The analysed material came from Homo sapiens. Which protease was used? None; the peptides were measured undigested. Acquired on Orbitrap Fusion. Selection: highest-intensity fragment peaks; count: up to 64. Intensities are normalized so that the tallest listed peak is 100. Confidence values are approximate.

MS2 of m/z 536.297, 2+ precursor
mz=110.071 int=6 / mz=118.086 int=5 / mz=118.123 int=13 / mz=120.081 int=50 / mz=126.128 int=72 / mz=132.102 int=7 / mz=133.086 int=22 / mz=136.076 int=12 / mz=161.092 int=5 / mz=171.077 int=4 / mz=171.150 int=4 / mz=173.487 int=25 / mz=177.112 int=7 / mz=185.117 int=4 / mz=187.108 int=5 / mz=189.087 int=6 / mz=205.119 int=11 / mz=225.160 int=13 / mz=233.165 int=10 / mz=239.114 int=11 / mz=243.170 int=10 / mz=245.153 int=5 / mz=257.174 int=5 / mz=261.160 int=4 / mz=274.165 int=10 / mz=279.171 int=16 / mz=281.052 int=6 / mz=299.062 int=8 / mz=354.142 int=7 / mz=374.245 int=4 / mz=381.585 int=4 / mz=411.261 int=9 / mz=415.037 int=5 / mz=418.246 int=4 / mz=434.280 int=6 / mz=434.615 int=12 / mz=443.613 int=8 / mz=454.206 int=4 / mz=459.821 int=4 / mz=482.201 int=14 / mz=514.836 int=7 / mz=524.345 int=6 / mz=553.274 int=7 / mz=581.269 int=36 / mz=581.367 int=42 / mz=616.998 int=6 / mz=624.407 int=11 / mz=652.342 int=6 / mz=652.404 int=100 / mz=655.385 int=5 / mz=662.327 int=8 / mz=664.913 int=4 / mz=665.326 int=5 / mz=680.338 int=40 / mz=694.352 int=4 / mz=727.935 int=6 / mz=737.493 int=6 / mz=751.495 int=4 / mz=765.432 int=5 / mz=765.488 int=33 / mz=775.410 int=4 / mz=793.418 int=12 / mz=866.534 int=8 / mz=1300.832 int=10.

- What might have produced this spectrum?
  THDQVVLFI
Posterior probability: 99%
Alternatives: none in contention

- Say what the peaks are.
  110.071 = imm(H); 120.081 = imm(F); 132.102 = y1; 239.114 = b2; 261.160 = y2-H2O; 279.171 = y2; 354.142 = b3; 374.245 = y3-H2O; 454.206 = a4; 482.201 = b4; 553.274 = a5; 581.269 = b5; 652.342 = a6; 662.327 = b6-H2O; 680.338 = b6; 765.432 = a7; 775.410 = b7-H2O; 793.418 = b7

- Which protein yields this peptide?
  Tyrosine-protein phosphatase non-receptor type 4 (PTPN4, P29074), residues 578 to 586.

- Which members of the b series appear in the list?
  b2, b3, b4, b5, b6 and b7.